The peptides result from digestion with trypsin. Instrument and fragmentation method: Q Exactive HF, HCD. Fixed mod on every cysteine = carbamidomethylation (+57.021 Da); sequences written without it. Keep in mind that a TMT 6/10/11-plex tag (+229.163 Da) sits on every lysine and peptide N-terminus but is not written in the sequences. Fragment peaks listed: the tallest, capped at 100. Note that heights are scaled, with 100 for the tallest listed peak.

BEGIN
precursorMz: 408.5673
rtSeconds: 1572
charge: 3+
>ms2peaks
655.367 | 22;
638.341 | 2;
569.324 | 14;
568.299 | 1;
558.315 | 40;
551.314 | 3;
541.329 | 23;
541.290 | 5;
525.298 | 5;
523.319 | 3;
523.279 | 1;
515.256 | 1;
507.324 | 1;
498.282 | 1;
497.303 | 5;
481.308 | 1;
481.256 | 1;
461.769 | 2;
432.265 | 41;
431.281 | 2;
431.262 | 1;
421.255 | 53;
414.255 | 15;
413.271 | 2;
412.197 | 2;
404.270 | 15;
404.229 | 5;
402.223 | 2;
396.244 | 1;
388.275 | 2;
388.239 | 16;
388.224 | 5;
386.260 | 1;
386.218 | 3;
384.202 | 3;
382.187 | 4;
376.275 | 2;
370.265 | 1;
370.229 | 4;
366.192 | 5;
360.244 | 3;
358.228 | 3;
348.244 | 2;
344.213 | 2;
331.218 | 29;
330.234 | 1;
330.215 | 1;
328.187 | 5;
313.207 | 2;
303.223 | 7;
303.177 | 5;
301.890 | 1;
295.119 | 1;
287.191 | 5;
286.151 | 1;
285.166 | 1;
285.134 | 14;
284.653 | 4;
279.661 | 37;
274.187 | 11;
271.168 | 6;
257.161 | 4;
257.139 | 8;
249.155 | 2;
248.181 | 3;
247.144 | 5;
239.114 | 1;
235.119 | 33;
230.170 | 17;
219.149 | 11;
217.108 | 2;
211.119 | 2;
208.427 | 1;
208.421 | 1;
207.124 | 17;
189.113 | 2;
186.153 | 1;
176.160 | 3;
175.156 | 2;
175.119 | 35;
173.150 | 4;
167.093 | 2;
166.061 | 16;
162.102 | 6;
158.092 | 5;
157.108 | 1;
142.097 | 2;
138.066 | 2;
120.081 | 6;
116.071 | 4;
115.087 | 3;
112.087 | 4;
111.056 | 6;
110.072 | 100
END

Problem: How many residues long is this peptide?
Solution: Its length is 8 residues.

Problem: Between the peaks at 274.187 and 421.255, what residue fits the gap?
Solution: Observed difference: 147.068. Matching residue: phenylalanine (F). Residue mass: 147.068.

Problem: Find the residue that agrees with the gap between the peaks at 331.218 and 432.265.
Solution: Gap of 101.047 observed, consistent with residue mass 101.048 for threonine (T).

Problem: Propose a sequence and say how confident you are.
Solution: TTHPHFVR
How sure: confident

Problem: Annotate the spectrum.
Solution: 110.07 (immonium H), 421.26 (y3+), 432.27 (b2+), 558.32 (y4+), 279.66 (y4++), 175.12 (y1+), 235.12 (internal HP), 331.22 (b1+), 541.33 (a3+), 655.37 (y5+), 230.17 (whole tag), 207.12 (internal HP-CO), 414.26 (b2-H2O+), 404.27 (a2+), 569.32 (b3+), 285.13 (internal HF), 274.19 (y2+), 219.15 (internal FV-CO), 257.14 (internal HF-CO), 303.22 (a1+), 120.08 (immonium F), 404.23 (y3-NH3+), 158.09 (y1-NH3+), 328.19 (y5++), 541.29 (y4-NH3+), 247.14 (internal FV), 382.19 (internal PHF), 112.09 (immonium R-NH3), 257.16 (y2-NH3+), 551.31 (b3-H2O+), 384.20 (internal HFV), 638.34 (y5-NH3+), 211.12 (internal TH-CO), 402.22 (b5++), 481.26 (internal PHFV), 285.17 (b3++), 157.11 (y1-H2O+), 239.11 (internal TH)

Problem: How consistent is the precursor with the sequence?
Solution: Using the theoretical m/z of 408.5664, one obtains an error of +2.2 ppm.

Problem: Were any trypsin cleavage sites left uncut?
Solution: The peptide contains none.

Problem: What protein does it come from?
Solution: Myosin-3 (Myh3, P13541), residues 665 to 672; it is shared, with other genes numbering 1.